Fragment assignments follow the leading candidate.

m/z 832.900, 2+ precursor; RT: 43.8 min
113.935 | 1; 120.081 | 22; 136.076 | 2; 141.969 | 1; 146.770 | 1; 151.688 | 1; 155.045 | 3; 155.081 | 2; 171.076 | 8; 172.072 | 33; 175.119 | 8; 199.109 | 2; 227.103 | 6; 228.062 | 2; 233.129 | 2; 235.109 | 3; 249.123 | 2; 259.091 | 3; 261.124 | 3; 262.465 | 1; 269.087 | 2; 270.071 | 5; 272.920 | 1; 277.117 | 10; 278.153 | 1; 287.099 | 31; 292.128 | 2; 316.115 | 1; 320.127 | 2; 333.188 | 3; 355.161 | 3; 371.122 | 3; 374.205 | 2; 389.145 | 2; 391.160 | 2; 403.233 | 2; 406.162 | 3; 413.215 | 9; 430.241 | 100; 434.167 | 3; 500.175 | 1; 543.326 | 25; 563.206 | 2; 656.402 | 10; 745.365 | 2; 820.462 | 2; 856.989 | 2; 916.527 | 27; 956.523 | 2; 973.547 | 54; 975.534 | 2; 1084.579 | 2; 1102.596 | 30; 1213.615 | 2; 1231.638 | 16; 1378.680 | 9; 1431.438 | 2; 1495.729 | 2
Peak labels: y1 = 175.119, y3 = 333.188, y4 = 430.241, y5 = 543.326, y8 = 916.527, y9 = 973.547, y10 = 1102.596, y11 = 1231.638, b2 = 172.072, b3 = 287.099, b4 = 434.167, b5 = 563.206, y4-17 = 413.215, y9-17 = 956.523, y10-18 = 1084.579, y11-18 = 1213.615, b2-17 = 155.045, b3-18 = 269.087, b3-17 = 270.071, int GP = 155.081, int PY-28 = 233.129, int FE-28 = 249.123, int EE = 259.091, int PY = 261.124, int FE = 277.117, int EEG = 316.115, int GDF = 320.127, int PYI = 374.205, int FEE = 406.162, immonium F = 120.081, immonium Y = 136.076
Sequences that fit:
1) NGDFEEGPYIIPGTR (confidence 99%)
Molecular formula: C74H109N19O25; Intensity explained: 85%; Bonds covered: 10 of 14; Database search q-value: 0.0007; Measured neutral mass: 1663.785 Da; Residues the ladder does not order: N1-G2, P8-I10, G13-T14

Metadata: The sample comes from Oryza sativa. Seedlings treated with ethylene, proteins extracted in NP-40 IP buffer, GFP-Trap bead immunoprecipitation, elution in SDS loading buffer; LC-MS/MS on a Q Exactive. Experimental condition: material: etiolated seedlings; treatment: ethylene; dose: 10 μL/L; time: 8 h ethylene, 2-day-old seedlings; extract: GFP-Trap immunoprecipitation. The protease used was trypsin. Spectrometer: Q Exactive.